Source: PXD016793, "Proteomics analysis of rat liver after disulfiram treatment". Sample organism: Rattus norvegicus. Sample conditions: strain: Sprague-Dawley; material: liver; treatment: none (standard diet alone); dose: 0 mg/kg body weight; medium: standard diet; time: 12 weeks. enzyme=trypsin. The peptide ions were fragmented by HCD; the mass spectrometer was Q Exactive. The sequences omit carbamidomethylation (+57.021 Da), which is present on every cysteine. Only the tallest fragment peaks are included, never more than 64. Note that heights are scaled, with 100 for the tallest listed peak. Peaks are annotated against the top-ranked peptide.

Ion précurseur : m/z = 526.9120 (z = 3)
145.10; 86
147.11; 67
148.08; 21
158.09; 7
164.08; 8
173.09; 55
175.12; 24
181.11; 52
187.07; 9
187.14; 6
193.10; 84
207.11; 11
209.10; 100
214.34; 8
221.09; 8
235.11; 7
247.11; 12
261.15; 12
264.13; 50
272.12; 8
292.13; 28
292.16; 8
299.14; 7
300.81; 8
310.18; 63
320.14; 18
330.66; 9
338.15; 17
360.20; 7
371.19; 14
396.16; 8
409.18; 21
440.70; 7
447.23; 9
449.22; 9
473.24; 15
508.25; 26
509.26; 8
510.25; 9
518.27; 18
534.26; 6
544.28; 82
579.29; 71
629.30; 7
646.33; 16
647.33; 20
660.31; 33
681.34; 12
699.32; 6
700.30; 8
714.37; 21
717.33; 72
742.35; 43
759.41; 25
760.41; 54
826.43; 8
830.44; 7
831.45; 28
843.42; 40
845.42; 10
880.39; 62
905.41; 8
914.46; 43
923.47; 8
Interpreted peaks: 175.12 [y1], 360.20 [y3], 447.23 [y4], 544.28 [y5], 681.34 [y6], 396.16 [b3], 158.09 [y1-NH3], 264.13 [y5-NH3^2+]
Ranked matches:
1) (pyro)-QFHTTHYHPSNAR	high
Chemical formula: C70H95N23O20
Calculated mass: 1577.7124 Da
Precursor error: +1.1 ppm
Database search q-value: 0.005
Source protein: Presequence protease, mitochondrial (Pitrm1, A0A0G2K6D5)
Taxon: Rattus norvegicus
Neutral mass: 1577.714 Da
Order not shown by the fragments: Q1-H3, T4-Y7, N11-A12
Further peaks fit a co-eluting peptide: HAEAVAYYK, 2+, precursor 526.26. Ions: 147.11 [y1], 209.10 [b2], 310.18 [y2], 338.15 [b3], 409.18 [b4], 473.24 [y3], 508.25 [b5], 579.29 [b6], 742.35 [b7], 843.42 [y7], 905.41 [b8], 914.46 [y8]